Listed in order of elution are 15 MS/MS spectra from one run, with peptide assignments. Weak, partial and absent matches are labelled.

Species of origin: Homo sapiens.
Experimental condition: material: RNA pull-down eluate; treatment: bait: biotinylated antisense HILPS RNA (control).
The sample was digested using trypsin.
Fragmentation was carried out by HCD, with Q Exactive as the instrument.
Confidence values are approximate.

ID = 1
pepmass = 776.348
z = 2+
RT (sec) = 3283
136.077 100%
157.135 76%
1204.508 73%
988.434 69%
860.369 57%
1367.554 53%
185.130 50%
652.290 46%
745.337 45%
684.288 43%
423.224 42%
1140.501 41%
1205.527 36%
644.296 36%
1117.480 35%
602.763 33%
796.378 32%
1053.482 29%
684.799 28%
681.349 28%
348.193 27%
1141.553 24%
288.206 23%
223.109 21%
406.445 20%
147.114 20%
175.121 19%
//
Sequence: AIYSEQDTGQM[Oxidation]HR - 90%; else AIYSEQDTGQMH[Oxidation]R - 10%
Localization is not certain.
PTMs: oxidation on M11; Theoretical neutral mass: 1550.6784 Da; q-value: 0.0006; Specificity: one end was not made by the enzyme; Residues whose order the peaks leave open: A1-I2, G9-H12
Peak annotations under the best match: 136.08 -> imm Y, 157.14 -> a2, 175.12 -> y1, 185.13 -> b2, 348.19 -> b3, 602.76 -> y10++, 644.30 -> y5, 652.29 -> y11-CH4SO++, 681.35 -> y6-CH4SO, 684.29 -> y11++, 745.34 -> y6, 796.38 -> y7-CH4SO, 860.37 -> y7, 988.43 -> y8, 1053.48 -> y9-CH4SO, 1117.48 -> y9, 1140.50 -> y10-CH4SO, 1204.51 -> y10, 1367.55 -> y11

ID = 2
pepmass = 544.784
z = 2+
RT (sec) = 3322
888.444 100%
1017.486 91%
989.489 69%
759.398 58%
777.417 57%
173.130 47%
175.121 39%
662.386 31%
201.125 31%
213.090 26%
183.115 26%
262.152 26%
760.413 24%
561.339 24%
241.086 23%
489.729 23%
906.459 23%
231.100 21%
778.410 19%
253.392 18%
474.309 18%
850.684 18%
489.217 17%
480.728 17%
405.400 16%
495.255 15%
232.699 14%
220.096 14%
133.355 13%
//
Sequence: VTED[Dehydrated]TSSVLR - 60%; else VTE[Dehydrated]DTSSVLR - 20%; else VT[Dehydrated]EDTSSVLR - 5%
Localization is not certain.
Peak annotations under the best match: 173.13 -> a2, 175.12 -> y1, 183.12 -> b2-H2O, 201.13 -> b2, 231.10 -> int(TE), 474.31 -> y4, 495.26 -> y9++, 561.34 -> y5, 662.39 -> y6, 759.40 -> y7, 888.44 -> y8, 989.49 -> y9

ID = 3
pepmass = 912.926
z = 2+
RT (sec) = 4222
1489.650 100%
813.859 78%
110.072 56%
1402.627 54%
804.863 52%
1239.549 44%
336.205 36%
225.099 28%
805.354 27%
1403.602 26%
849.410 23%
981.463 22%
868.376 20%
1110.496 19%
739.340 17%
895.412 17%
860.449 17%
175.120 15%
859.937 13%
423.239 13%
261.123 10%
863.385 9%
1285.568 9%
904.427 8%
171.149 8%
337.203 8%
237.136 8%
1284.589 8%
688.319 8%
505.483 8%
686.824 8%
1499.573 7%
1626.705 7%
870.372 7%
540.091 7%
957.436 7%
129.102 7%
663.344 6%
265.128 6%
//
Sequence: VVHSYEELEE[Carbamidomethyl]NYTR - 70%
Peak annotations: 110.07 -> imm H, 171.15 -> a2, 175.12 -> y1, 225.10 -> int(HS), 237.14 -> int(VH), 336.21 -> b3, 423.24 -> b4, 739.34 -> y5, 804.86 -> y12-H2O++, 805.35 -> y12-NH3++, 813.86 -> y12++, 863.39 -> y13++, 868.38 -> y6, 904.43 -> precursor-NH3++, 981.46 -> y7, 1110.50 -> y8, 1239.55 -> y9, 1402.63 -> y10, 1489.65 -> y11, 1626.71 -> y12

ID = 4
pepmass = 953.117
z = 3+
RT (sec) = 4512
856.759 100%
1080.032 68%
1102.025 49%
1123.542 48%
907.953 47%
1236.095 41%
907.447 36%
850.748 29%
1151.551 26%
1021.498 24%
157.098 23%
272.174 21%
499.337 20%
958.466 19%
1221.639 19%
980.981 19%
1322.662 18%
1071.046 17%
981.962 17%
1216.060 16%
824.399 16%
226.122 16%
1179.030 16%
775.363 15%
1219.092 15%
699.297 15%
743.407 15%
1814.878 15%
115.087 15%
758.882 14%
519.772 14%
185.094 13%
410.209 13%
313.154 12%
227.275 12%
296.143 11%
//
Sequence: SDSPPQSPTFPEAGHTSLYDEDKVPR - 90%
PTMs: none; Theoretical neutral mass: 2856.3202 Da; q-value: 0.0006; Specificity: one end was not made by the enzyme; Residues whose order the peaks leave open: S1-S3, P5-Q6, P8-T9, P11-A13, G14-H15, T16-L18, Y19-D20, E21-D22, K23-V24, P25-R26
Peak annotations: 272.17 -> y2, 313.15 -> int(PQS), 499.34 -> y4, 699.30 -> b7, 743.41 -> y6, 758.88 -> y13++, 856.76 -> y23+++, 907.45 -> y16++, 907.95 -> y16++ iso1, 980.98 -> y17++, 1021.50 -> y8, 1080.03 -> y19++, 1123.54 -> y20++, 1236.10 -> y22++, 1322.66 -> y11

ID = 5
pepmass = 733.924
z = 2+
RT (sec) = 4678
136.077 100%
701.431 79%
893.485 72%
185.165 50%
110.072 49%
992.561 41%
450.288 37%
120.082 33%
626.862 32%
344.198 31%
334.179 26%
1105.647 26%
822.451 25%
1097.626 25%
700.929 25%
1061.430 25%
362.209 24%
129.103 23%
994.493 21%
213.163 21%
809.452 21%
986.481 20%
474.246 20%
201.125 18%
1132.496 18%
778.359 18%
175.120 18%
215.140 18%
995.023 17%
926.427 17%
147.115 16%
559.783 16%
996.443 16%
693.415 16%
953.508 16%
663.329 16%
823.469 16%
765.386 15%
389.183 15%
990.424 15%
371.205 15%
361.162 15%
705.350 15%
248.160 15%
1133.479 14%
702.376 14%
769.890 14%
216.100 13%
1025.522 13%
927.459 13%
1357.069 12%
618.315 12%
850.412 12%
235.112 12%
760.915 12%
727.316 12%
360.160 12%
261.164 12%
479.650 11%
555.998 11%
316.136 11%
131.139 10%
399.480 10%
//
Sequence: LTFLVAQ[Deamidated]KDFRK - 99%
PTMs: deamidation on Q7; Theoretical neutral mass: 1465.8293 Da; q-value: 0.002; Residues whose order the peaks leave open: L1-T2, K8-D9, F10-R11
Peak annotations: 120.08 -> imm F, 129.10 -> y1-H2O, 147.12 -> y1, 215.14 -> b2, 344.20 -> b3-H2O, 362.21 -> b3, 450.29 -> y3, 626.86 -> y10++, 693.42 -> y5, 822.45 -> y6, 893.49 -> y7, 992.56 -> y8, 1105.65 -> y9

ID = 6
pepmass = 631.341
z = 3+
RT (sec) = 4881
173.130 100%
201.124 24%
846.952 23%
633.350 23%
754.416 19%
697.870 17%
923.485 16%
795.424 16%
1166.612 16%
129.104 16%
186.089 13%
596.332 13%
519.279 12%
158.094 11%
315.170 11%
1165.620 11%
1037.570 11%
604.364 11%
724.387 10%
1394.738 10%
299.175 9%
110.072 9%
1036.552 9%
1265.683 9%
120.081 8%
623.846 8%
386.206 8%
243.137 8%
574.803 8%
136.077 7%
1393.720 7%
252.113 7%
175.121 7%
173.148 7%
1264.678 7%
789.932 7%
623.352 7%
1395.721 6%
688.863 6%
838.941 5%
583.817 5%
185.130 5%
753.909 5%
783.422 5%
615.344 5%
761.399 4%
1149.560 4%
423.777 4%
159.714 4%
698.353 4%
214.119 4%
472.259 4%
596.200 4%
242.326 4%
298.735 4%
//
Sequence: TVNALEVELQAQH[Carbamidomethyl]NLR - 70%
Peak annotations: 110.07 -> imm H, 158.09 -> y1-NH3, 173.13 -> a2, 175.12 -> y1, 185.13 -> int(AL), 186.09 -> int(NA), 201.12 -> b2, 214.12 -> int(VN), 243.14 -> int(LE), 299.18 -> int(NAL), 315.17 -> b3, 386.21 -> b4, 574.80 -> y9-NH3++, 596.33 -> y4, 623.85 -> y10-H2O++, 724.39 -> y5, 753.91 -> y12++, 795.42 -> y6, 923.49 -> y7, 1036.55 -> y8, 1165.62 -> y9, 1264.68 -> y10, 1265.68 -> y10 iso1, 1393.72 -> y11

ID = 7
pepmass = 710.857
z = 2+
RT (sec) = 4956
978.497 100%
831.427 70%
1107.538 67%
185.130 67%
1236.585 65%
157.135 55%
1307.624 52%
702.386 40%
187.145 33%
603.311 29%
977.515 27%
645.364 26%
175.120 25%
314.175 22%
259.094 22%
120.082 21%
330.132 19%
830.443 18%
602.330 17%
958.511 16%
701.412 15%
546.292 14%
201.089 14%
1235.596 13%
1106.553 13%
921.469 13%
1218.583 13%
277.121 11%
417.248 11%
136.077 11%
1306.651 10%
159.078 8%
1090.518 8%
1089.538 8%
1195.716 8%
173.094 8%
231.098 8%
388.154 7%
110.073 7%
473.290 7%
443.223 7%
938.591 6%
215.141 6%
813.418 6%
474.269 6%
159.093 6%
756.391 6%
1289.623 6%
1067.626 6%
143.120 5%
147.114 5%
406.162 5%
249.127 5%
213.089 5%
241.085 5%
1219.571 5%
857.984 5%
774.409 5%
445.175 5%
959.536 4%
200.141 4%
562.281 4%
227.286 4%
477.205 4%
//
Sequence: IAEEFE[Carbamidomethyl]VELER - 30%; else IAEEFEVE[Carbamidomethyl]LER - 25%; else IAEEFEVELE[Carbamidomethyl]R - 20%
Localization is not certain.
Peak annotations under the best match: 120.08 -> imm F, 157.14 -> a2, 173.09 -> int(AE-CO), 175.12 -> y1, 185.13 -> b2, 201.09 -> int(AE), 231.10 -> int(EE-CO), 241.09 -> int(EE-H2O), 249.13 -> int(EF-CO), 259.09 -> int(EE), 277.12 -> int(EF), 314.18 -> b3, 330.13 -> int(AEE), 388.15 -> int(EEF-H2O), 406.16 -> int(EEF), 417.25 -> y3, 546.29 -> y4, 645.36 -> y5, 813.42 -> y6-H2O, 831.43 -> y6, 978.50 -> y7, 1089.54 -> y8-H2O, 1090.52 -> y8-NH3, 1107.54 -> y8, 1218.58 -> y9-H2O, 1236.59 -> y9, 1307.62 -> y10

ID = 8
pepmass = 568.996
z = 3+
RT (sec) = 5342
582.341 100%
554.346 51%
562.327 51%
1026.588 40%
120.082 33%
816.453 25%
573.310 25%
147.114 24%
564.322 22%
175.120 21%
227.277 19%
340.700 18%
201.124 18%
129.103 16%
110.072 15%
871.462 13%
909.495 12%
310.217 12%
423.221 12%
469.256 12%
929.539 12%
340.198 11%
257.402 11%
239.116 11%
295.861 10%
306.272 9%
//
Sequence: RPGASLPPLDLQALEK - 90%
PTMs: none; Theoretical neutral mass: 1703.9570 Da; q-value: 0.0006; Specificity: one end was not made by the enzyme; Residues whose order the peaks leave open: R1-S5, D10-E15
Peak annotations: 129.10 -> y1-H2O, 147.11 -> y1, 201.12 -> int(SL), 340.20 -> b7++, 469.26 -> b5, 554.35 -> a6, 562.33 -> y10++, 582.34 -> b6, 816.45 -> y7, 929.54 -> y8, 1026.59 -> y9

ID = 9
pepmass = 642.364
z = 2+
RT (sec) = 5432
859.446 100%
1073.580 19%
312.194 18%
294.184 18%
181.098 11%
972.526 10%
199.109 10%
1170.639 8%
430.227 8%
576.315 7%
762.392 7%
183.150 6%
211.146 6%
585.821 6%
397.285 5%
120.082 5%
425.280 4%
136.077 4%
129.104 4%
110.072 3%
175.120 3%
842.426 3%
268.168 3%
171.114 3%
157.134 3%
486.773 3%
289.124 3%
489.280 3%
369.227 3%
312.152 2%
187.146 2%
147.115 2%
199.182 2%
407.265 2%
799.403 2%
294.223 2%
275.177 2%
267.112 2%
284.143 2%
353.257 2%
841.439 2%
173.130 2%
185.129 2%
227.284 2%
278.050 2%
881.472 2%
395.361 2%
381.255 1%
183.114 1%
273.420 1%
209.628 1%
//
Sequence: IPTLPWSGSGLR - 99%
PTMs: none; Theoretical neutral mass: 1282.7034 Da; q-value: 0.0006; Specificity: one end was not made by the enzyme; Residues whose order the peaks leave open: G8-L11
Peak annotations: 171.11 -> int(GL), 175.12 -> y1, 181.10 -> int(PT-H2O), 183.15 -> a2, 199.11 -> int(PT), 211.15 -> b2, 284.14 -> int(PW), 294.18 -> b3-H2O, 312.19 -> b3, 397.29 -> a4, 407.27 -> b4-H2O, 425.28 -> b4, 430.23 -> y8++, 486.77 -> y9++, 489.28 -> y5, 576.32 -> y6, 585.82 -> y11++, 762.39 -> y7, 841.44 -> y8-H2O, 842.43 -> y8-NH3, 859.45 -> y8, 972.53 -> y9, 1073.58 -> y10, 1170.64 -> y11

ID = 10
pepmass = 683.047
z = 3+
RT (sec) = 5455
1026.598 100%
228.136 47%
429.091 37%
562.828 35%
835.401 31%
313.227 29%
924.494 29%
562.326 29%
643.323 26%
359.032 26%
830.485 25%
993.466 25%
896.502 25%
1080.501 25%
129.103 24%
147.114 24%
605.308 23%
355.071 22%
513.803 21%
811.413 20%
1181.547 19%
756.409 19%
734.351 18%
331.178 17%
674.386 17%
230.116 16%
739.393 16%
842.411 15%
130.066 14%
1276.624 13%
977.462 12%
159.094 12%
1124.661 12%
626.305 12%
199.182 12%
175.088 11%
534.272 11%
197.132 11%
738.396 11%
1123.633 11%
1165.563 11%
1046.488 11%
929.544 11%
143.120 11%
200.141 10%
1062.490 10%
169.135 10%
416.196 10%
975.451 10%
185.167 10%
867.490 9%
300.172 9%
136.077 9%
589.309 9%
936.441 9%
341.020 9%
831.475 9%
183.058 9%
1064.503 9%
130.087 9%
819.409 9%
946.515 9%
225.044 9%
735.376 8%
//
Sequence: [Carbamidomethyl]-VEGRPGASLPPLDLQALEK - 15%; else VE[Carbamidomethyl]GRPGASLPPLDLQALEK - 15%
Localization is not certain.
Peak annotations under the best match: 129.10 -> a1, 130.07 -> y2-NH3++, 130.09 -> y1-NH3, 147.11 -> y1, 513.80 -> y9++, 562.33 -> y10++, 562.83 -> y10++ iso1, 811.41 -> b8, 896.50 -> a9, 924.49 -> b9, 929.54 -> y8, 1026.60 -> y9, 1123.63 -> y10

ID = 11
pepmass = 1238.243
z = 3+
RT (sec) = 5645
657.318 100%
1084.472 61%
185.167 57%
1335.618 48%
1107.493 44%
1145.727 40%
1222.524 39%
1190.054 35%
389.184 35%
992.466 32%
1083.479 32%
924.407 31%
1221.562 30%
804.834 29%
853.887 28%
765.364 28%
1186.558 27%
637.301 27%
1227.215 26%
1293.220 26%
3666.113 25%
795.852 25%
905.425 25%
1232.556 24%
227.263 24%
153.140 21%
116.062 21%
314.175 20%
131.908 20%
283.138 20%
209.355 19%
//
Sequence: MSFSSNLNHYGMTHVASVSDVLLDN[Deamidated]SFTPPC[Carbamidomethyl]QR - 90%
PTMs: deamidation on N25 and carbamidomethylation on C31; Theoretical neutral mass: 3711.6756 Da; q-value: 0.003; Residues whose order the peaks leave open: M1-V15, A16-D20, V21-L22, F27-T28, P29-R33
Peak annotations: 657.32 -> y5, 853.89 -> b15++, 905.43 -> y7, 924.41 -> b17-NH3++, 992.47 -> y8, 1083.48 -> b20++, 1107.49 -> y9, 1222.52 -> y10, 1232.56 -> precursor-NH3+++, 1335.62 -> y11

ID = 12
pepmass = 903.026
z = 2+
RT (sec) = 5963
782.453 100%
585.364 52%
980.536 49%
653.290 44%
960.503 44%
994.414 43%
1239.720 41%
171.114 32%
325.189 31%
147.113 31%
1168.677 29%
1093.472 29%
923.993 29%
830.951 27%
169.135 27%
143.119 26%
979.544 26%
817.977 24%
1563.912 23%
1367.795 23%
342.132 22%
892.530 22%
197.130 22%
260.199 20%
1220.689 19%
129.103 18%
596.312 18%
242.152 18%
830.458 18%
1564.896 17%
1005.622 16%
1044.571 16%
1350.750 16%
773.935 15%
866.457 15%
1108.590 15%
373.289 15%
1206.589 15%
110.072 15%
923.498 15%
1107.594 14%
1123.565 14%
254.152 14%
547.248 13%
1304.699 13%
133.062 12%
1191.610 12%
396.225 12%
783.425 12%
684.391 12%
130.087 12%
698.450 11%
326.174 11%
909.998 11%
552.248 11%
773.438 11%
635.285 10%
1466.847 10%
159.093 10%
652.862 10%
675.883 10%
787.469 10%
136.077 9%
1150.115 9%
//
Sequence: GLAPVQAYLH[Carbamidomethyl]IPDIIK - 90%
PTMs: carbamidomethylation on H10; Theoretical neutral mass: 1804.0247 Da; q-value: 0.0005; Residues whose order the peaks leave open: G1-L2, P12-I14
Peak annotations: 110.07 -> imm H, 129.10 -> y1-H2O, 130.09 -> y1-NH3, 136.08 -> imm Y, 143.12 -> a2, 147.11 -> y1, 169.14 -> int(PV-CO), 171.11 -> b2, 197.13 -> int(PV), 242.15 -> b3, 260.20 -> y2, 325.19 -> int(PVQ), 326.17 -> int(IPD), 396.23 -> int(APVQ), 585.36 -> y5, 675.88 -> y11-NH3++, 684.39 -> y11++, 698.45 -> y6, 773.44 -> b14++, 773.94 -> y13-NH3++, 782.45 -> y13++, 817.98 -> y14++, 892.53 -> y7, 1005.62 -> y8, 1107.59 -> b10, 1108.59 -> b10 iso1, 1168.68 -> y9, 1220.69 -> b11, 1239.72 -> y10, 1350.75 -> y11-NH3, 1466.85 -> y12, 1563.91 -> y13

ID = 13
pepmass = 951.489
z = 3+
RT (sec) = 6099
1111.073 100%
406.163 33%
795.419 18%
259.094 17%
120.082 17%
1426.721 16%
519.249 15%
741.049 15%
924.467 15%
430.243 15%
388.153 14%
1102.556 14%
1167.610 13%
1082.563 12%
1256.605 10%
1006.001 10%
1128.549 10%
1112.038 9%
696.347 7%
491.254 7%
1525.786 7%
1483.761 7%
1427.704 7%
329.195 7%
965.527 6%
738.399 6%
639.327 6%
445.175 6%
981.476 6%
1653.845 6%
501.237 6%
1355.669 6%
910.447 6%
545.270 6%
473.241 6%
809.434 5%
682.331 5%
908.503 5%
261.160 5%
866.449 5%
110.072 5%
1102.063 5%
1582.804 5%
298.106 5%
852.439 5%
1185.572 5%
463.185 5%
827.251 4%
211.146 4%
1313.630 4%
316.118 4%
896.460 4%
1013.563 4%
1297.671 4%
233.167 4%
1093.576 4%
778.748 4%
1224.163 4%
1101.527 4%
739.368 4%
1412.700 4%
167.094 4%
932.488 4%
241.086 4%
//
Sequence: EEFLIPIYH[Carbamidomethyl]QVAVQFADLHDTPGR - 90%
PTMs: carbamidomethylation on H9; Theoretical neutral mass: 2851.4293 Da; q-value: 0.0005; Residues whose order the peaks leave open: P6-I7, V11-A12, P22-R24
Peak annotations: 110.07 -> imm H, 120.08 -> imm F, 211.15 -> int(IP), 233.17 -> int(FL-CO), 241.09 -> b2-H2O, 259.09 -> b2, 261.16 -> int(FL), 329.20 -> y3, 388.15 -> b3-H2O, 406.16 -> b3, 430.24 -> y4, 491.25 -> a4, 501.24 -> b4-H2O, 519.25 -> b4, 545.27 -> y5, 682.33 -> y6, 696.35 -> int(PIYH[Carbamidomethyl]Q), 795.42 -> y7, 910.45 -> y8, 924.47 -> y16++, 981.48 -> y9, 1006.00 -> y17++, 1102.06 -> y19-H2O++, 1102.56 -> y19-NH3++, 1111.07 -> y19++, 1128.55 -> y10, 1167.61 -> y20++, 1224.16 -> y21++, 1256.61 -> y11, 1355.67 -> y12, 1426.72 -> precursor++, 1525.79 -> y14, 1653.85 -> y15

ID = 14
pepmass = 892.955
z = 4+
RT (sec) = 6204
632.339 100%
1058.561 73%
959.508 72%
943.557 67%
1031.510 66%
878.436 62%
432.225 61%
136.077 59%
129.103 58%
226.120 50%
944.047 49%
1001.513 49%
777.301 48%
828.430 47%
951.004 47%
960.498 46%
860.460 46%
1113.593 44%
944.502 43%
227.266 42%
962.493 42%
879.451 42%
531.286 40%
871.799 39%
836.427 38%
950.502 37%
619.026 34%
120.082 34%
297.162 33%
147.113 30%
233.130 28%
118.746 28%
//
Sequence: GPAAIQKN[Deamidated]YSPYYNTIDDLKDQIVDLTVGNNK - 40%; else GPAAIQ[Deamidated]KNYSPYYNTIDDLKDQIVDLTVGNNK - 35%; else GPAAIQKNYSPYYNTIDDLKDQ[Deamidated]IVDLTVGNNK - 10%
Localization is not certain.
Peak annotations under the best match: 129.10 -> y1-H2O, 136.08 -> imm Y, 147.11 -> y1, 226.12 -> b3, 432.23 -> y4, 531.29 -> y5, 632.34 -> y6, 860.46 -> y8, 944.50 -> b9, 950.50 -> y17++, 951.00 -> y17++ iso1, 959.51 -> y9, 1031.51 -> b10

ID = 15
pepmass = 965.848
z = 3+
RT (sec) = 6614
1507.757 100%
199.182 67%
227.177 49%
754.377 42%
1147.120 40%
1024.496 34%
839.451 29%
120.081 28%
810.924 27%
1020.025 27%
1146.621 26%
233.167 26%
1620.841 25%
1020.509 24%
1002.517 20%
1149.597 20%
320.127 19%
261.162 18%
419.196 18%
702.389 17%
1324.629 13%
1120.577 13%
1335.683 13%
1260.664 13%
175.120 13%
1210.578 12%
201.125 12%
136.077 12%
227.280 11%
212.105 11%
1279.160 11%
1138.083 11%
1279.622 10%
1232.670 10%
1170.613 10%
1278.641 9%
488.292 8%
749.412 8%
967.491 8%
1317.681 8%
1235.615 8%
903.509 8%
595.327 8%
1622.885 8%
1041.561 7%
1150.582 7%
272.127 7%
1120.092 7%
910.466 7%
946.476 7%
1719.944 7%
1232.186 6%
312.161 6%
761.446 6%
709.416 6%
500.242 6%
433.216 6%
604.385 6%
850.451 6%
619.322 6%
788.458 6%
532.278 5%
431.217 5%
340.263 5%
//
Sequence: LILSETSIFD[Carbamidomethyl]VLPNFFYHSNQVVR - 75%
Peak annotations: 120.08 -> imm F, 136.08 -> imm Y, 175.12 -> y1, 199.18 -> a2, 201.13 -> int(LS), 212.11 -> int(PN), 227.18 -> b2, 233.17 -> int(IF-CO), 261.16 -> int(IF), 272.13 -> int(D[Carbamidomethyl]V), 320.13 -> int(FD[Carbamidomethyl]), 340.26 -> b3, 419.20 -> int(FD[Carbamidomethyl]V), 431.22 -> int(LSET), 532.28 -> int(IFD[Carbamidomethyl]V), 702.39 -> y6, 754.38 -> y12++, 810.92 -> y13++, 839.45 -> y7, 946.48 -> y15++, 1002.52 -> y8, 1020.03 -> y16++, 1120.09 -> y18++, 1149.60 -> y9, 1170.61 -> y19++, 1278.64 -> y21++, 1279.62 -> y10-NH3, 1507.76 -> y12, 1620.84 -> y13